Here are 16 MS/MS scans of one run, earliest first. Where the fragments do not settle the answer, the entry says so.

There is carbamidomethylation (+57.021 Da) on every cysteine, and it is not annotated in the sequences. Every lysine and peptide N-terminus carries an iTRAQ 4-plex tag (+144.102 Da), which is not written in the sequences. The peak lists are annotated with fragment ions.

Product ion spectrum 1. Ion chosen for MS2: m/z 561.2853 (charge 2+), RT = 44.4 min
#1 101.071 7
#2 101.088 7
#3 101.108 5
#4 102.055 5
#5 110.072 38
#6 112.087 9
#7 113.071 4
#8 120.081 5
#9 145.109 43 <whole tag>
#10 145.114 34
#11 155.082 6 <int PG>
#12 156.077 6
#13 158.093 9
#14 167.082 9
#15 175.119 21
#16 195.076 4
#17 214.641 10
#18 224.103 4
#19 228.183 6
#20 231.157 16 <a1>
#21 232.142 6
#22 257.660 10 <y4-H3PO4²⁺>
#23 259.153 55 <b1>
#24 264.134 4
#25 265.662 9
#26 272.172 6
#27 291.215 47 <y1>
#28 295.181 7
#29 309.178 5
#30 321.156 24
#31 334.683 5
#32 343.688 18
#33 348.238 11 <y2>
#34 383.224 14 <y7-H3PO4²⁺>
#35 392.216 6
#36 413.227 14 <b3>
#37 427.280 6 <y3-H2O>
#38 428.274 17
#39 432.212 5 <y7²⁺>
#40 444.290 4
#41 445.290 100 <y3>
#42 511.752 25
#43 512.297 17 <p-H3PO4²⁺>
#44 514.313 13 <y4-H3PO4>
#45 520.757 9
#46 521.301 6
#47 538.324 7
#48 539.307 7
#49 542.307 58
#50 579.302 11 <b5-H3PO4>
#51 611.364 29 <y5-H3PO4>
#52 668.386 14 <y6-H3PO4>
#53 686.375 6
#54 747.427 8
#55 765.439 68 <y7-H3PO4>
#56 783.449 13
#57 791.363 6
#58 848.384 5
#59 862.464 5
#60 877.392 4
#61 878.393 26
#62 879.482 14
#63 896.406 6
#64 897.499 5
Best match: NPGPS(+79.97)PGK
Match probability: 98%
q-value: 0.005
Protein match: Transcriptional regulator ATRX (Atrx, Q61687)
Order taken from the database: P2-G3, P4-S5

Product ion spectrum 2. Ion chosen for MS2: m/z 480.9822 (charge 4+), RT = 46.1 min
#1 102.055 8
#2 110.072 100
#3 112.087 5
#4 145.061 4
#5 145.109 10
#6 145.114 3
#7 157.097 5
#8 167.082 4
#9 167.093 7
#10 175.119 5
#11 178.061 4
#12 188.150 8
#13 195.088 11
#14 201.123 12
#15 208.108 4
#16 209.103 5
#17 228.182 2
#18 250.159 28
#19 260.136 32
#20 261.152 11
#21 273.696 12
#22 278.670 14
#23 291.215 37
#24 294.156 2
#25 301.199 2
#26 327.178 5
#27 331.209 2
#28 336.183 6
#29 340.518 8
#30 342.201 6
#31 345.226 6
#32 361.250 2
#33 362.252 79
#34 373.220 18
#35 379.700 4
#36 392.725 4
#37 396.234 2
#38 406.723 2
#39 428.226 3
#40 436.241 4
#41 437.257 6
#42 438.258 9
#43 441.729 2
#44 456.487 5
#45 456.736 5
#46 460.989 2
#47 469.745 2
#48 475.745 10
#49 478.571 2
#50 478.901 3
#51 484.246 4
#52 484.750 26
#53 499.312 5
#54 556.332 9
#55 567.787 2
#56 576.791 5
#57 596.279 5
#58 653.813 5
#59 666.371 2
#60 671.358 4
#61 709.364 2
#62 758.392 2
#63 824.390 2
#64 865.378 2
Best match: no reliable match

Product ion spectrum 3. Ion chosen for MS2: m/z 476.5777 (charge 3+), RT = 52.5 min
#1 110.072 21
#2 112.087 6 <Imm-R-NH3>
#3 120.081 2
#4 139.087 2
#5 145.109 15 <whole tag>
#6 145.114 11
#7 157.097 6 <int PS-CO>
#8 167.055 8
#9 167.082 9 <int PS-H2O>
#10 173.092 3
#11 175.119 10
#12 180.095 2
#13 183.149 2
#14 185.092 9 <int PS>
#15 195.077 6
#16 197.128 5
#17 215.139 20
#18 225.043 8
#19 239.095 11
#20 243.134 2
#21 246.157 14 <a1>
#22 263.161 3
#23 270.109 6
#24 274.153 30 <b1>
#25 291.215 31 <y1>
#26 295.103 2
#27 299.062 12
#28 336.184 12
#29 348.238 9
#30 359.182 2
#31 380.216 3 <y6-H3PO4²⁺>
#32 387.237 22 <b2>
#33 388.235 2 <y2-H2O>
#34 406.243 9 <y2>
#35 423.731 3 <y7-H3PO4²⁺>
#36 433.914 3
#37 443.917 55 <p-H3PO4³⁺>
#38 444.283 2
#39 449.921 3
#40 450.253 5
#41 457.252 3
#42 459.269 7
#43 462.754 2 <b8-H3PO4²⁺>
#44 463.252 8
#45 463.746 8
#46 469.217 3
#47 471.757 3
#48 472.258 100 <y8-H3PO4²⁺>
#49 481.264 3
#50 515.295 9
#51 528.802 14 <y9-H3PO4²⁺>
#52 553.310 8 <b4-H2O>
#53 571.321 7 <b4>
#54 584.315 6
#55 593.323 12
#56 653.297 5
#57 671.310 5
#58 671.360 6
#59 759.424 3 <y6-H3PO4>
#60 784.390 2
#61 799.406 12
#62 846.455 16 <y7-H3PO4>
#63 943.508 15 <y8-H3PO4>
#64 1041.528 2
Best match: ELPSAGS(+79.97)RDK
Match probability: 85%
Other contenders: another sequence or form [15%]
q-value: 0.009
Protein match: Dynamin-1-like protein (Dnm1l, Q8K1M6)
Order taken from the database: P3-S4, A5-R8

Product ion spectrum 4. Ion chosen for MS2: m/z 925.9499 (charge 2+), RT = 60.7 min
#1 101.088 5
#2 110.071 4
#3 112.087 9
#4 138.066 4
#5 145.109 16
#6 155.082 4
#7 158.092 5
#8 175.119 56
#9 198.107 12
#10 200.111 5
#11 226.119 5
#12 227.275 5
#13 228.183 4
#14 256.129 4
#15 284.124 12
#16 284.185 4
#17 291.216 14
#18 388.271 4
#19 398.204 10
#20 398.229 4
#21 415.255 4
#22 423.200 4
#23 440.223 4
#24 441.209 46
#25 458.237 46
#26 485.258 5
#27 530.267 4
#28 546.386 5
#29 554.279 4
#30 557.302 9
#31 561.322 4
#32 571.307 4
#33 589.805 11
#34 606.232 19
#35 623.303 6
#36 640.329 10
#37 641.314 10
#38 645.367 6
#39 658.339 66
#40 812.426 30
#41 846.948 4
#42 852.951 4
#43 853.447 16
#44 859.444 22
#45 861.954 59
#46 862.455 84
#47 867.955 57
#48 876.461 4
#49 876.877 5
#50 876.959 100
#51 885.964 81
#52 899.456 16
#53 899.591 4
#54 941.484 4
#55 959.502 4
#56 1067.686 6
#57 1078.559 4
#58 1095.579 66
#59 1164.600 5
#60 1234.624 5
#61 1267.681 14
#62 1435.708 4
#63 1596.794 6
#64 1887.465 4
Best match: no reliable match

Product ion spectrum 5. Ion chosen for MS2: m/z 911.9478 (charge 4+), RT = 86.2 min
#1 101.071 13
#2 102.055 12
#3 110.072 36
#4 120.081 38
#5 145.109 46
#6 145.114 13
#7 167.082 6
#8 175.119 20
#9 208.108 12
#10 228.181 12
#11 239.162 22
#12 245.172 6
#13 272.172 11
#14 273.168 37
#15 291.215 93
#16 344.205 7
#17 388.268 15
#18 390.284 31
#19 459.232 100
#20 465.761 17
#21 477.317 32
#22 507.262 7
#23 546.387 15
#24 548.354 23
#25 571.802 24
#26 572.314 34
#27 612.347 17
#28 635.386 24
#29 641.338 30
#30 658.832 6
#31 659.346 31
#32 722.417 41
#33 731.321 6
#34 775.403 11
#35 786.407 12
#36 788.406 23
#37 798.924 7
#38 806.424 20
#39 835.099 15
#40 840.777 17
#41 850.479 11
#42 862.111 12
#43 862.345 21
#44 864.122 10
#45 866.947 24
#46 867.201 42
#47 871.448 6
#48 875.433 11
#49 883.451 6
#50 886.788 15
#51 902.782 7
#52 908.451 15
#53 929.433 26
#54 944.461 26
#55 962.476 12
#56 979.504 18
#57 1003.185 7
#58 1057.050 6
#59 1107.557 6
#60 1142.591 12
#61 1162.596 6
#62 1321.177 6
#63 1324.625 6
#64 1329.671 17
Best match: unidentified

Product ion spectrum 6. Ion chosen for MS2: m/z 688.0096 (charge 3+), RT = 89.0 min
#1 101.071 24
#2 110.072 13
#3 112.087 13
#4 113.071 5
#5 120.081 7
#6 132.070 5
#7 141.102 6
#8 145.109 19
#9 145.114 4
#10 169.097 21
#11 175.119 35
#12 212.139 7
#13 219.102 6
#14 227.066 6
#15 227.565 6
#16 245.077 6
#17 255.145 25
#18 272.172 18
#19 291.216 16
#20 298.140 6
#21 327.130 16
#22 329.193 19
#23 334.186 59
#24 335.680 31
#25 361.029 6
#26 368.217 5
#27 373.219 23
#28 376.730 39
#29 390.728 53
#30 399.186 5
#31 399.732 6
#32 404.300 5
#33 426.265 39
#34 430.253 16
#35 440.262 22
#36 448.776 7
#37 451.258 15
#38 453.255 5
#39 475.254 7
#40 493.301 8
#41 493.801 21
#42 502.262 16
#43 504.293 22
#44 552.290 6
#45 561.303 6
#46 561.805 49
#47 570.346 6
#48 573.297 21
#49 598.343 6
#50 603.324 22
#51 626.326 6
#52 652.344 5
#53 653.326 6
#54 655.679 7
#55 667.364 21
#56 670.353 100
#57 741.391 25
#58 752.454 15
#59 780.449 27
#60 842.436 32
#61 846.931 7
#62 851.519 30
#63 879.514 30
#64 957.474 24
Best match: unidentified

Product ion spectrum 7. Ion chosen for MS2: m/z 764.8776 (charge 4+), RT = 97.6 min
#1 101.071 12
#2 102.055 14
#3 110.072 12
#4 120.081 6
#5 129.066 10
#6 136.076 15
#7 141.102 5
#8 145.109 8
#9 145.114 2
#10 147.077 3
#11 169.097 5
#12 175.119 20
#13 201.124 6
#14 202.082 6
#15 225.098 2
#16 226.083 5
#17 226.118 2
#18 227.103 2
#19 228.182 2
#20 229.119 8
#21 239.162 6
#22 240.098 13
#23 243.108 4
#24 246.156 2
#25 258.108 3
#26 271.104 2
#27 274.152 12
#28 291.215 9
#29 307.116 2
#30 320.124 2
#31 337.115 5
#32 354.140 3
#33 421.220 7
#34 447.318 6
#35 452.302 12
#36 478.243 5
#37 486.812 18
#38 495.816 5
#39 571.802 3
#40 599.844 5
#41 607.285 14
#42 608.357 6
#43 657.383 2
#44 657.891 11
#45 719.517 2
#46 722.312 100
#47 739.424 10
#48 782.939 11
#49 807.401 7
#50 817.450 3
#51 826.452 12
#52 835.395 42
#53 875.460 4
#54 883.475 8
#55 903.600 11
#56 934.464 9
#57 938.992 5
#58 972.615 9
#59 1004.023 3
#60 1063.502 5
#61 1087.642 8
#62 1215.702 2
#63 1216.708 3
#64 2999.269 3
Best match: unknown

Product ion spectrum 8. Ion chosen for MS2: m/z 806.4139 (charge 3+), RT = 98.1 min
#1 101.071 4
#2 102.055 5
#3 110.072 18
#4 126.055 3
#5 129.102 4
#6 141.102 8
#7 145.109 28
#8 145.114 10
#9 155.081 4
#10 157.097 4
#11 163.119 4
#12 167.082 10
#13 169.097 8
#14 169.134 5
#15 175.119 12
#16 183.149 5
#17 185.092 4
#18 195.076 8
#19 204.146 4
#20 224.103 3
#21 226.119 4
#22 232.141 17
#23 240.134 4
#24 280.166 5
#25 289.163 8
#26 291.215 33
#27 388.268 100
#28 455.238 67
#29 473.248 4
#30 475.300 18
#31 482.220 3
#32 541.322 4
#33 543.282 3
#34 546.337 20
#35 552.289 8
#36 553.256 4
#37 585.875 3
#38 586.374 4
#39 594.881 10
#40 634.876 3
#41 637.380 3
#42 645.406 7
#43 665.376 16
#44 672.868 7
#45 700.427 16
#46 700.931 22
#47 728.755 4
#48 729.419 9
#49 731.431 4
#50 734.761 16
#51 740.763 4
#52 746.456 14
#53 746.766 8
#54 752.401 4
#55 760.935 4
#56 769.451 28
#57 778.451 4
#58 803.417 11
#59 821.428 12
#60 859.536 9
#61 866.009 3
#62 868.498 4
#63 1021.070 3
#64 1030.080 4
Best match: not identified

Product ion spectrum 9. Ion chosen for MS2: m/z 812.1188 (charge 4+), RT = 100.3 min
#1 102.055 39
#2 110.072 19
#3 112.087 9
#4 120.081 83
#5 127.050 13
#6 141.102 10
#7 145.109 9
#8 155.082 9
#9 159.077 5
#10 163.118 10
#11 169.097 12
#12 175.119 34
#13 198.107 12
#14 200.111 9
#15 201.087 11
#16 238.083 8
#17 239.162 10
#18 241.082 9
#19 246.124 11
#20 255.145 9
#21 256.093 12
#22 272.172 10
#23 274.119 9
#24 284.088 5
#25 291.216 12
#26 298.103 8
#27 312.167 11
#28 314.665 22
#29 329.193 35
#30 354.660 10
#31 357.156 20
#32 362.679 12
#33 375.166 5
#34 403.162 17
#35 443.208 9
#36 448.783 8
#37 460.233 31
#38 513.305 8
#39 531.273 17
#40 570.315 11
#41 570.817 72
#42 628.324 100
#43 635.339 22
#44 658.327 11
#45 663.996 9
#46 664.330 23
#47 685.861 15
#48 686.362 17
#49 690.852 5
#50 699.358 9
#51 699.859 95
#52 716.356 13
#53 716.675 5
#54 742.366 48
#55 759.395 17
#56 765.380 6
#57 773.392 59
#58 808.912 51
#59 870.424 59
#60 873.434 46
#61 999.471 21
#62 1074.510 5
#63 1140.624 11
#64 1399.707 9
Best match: unassigned

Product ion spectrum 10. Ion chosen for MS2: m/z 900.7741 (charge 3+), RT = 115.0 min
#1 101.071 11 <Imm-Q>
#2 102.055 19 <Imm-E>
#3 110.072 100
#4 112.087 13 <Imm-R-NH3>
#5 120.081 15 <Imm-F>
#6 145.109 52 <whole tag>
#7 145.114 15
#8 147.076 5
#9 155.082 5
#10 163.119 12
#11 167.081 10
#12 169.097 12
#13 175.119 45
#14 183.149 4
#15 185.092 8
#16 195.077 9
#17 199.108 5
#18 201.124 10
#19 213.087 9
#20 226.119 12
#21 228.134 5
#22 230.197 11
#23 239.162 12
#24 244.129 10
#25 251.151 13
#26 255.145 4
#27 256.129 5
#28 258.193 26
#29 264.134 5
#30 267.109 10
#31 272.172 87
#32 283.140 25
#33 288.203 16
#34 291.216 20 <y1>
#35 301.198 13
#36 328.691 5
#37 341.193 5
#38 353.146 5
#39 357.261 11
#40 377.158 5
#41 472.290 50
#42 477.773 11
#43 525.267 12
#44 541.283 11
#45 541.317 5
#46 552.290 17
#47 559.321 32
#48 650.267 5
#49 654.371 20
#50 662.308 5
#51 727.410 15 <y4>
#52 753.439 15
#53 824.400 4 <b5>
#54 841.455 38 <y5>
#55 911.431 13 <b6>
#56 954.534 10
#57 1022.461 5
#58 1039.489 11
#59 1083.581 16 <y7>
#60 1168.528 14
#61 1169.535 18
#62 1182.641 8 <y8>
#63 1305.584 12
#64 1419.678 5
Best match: MFCLQSS(+79.97)QALQVLENS(+79.97)LRK
Match probability: 35%
Other contenders: another sequence or form [65%]

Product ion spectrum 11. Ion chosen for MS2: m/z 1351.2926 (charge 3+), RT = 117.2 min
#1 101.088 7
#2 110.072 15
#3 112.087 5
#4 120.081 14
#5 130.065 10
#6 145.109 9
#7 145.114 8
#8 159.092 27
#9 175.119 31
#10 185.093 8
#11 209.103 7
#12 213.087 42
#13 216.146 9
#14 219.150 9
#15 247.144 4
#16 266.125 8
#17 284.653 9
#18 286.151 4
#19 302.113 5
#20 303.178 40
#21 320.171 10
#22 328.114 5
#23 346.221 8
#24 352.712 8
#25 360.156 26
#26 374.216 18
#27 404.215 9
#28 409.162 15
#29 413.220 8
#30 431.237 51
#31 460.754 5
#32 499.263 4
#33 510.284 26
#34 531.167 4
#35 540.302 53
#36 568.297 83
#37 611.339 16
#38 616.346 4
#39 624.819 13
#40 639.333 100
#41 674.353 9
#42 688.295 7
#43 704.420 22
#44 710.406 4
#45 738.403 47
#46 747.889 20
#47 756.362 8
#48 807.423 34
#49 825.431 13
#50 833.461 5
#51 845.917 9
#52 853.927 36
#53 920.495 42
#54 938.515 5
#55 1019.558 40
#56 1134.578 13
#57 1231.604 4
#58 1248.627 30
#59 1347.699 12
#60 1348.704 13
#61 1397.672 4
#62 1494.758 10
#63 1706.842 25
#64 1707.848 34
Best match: unassigned

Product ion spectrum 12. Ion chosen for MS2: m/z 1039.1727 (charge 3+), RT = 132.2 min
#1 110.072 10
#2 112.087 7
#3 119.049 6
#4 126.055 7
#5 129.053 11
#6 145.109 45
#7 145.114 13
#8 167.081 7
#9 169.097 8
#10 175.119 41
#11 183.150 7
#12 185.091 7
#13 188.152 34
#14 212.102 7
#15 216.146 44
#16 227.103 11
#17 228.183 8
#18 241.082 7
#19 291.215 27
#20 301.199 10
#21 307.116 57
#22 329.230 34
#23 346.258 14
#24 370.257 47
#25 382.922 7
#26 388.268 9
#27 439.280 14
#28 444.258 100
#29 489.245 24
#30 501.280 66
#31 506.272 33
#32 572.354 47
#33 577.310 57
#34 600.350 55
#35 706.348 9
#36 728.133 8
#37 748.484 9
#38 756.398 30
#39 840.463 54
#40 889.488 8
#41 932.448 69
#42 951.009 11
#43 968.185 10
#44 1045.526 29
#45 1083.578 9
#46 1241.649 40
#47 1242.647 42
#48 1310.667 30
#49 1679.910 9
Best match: none found

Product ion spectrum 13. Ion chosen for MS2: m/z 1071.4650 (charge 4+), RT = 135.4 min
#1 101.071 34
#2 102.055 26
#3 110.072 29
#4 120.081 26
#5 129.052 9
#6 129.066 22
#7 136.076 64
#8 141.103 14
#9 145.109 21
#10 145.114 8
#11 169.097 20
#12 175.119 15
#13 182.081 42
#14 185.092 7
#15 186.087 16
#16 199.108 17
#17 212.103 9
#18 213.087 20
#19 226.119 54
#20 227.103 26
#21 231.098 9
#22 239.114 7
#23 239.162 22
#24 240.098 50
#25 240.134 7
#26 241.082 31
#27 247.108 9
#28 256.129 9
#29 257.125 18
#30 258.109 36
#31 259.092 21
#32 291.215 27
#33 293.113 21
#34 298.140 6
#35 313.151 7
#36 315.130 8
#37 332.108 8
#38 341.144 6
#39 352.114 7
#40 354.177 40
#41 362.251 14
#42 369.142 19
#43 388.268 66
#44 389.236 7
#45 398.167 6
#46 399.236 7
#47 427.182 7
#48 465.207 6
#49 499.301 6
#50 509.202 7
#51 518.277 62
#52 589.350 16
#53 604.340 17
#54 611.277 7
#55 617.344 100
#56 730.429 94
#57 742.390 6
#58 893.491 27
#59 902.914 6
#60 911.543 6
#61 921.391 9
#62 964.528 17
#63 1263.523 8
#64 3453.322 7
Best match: unassigned

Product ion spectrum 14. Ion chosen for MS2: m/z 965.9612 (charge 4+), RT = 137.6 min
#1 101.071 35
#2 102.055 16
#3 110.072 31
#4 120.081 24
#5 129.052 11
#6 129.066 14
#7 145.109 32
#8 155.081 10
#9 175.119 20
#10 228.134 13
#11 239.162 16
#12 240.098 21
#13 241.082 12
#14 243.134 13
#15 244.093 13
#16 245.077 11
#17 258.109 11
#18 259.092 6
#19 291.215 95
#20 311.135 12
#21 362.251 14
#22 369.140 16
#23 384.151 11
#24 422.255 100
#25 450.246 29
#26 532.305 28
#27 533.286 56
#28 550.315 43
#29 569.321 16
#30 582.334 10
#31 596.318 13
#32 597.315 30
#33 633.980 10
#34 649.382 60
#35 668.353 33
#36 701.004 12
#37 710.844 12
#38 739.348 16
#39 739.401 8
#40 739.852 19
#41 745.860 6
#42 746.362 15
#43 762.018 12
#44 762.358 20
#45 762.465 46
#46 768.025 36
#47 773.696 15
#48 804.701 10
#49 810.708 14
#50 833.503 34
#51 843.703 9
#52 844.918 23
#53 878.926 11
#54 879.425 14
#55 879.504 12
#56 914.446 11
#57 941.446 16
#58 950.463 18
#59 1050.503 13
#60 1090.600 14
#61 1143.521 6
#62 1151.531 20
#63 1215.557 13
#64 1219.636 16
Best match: no reliable match

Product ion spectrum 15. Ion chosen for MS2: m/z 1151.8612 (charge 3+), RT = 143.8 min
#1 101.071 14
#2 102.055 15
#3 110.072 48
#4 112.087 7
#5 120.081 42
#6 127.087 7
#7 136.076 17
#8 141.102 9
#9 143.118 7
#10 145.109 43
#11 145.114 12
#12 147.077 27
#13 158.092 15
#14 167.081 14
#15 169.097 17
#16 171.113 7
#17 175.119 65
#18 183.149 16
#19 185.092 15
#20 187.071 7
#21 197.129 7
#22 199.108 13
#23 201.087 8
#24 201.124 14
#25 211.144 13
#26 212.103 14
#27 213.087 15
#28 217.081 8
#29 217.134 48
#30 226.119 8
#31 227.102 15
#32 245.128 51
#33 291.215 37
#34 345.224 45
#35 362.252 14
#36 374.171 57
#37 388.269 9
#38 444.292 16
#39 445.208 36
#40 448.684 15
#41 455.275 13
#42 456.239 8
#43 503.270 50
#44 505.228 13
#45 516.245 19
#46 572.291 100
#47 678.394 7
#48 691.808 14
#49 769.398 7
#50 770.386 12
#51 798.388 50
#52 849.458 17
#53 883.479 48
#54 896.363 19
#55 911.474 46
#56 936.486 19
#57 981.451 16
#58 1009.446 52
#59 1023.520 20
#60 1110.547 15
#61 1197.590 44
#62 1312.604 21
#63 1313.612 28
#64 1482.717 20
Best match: none found

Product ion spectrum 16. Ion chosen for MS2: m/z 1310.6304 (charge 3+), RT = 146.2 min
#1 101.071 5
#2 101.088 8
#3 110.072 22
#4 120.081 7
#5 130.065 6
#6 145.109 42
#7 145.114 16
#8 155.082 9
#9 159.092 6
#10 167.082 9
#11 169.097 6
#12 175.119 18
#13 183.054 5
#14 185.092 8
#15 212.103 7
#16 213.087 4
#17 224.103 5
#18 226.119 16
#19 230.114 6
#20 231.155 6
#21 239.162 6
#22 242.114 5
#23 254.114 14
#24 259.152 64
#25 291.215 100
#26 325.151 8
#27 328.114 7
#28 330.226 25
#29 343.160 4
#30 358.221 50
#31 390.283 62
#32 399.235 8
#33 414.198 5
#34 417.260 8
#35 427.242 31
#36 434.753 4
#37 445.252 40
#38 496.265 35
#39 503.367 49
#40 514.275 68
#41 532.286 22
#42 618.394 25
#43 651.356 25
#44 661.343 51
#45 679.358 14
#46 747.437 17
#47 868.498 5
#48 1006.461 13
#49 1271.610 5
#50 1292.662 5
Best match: not identified

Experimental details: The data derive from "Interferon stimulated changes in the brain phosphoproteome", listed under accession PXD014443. Organism(s): Mus musculus. Experimental condition: material: primary astrocytes; extract: singly phosphorylated peptides; fraction: 2. enzyme=trypsin. What were the spectra measured on? Q Exactive.